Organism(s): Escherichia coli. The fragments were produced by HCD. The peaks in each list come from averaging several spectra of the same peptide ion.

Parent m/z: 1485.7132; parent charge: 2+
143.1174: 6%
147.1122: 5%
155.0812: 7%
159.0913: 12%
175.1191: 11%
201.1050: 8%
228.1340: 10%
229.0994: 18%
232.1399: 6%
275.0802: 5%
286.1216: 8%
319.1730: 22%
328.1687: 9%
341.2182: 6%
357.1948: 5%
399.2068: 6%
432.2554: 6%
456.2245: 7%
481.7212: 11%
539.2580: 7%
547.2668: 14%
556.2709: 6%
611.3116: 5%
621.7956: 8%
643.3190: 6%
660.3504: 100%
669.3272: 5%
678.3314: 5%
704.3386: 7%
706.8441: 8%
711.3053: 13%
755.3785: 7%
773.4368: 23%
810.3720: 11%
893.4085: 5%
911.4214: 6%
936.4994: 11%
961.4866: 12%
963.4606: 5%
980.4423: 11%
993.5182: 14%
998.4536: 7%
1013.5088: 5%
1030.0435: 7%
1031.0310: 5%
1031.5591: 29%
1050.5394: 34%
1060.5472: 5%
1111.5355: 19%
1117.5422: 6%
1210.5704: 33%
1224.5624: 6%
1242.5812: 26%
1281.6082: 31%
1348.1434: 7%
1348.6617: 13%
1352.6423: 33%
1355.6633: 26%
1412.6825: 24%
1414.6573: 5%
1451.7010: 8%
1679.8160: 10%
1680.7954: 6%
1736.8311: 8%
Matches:
  STGGVGDVTSLM(ox)LGPMVAAC(cam)GGYIPMISGR | 98%
Chemical formula: C125H208N34O41S4
Theoretical neutral mass: 2969.4119 Da
Intensity explained: 52%
Bonds covered: 15 of 29
Species: Escherichia coli
Order taken from the database: S1-L13, P15-M16, P25-M26
Matched peaks: y1 (175.1191), y2 (232.1399), y3 (319.1730), y4 (432.2554), y6 (660.3504), y7 (773.4368), y8 (936.4994), y9 (993.5182), y10 (1050.5394), y11 (1210.5704), y12 (1281.6082), y13 (1352.6423), y14 (1451.7010), y16 (1679.8160), y17 (1736.8311), y6-NH3 (643.3190), int GP (155.0812), int PM-CO (201.1050), int PM (229.0994), int C(cam)GG (275.0802), int GPM (286.1216), int PMV (328.1687), int LGPM (399.2068), y16 iso1 (1680.7954)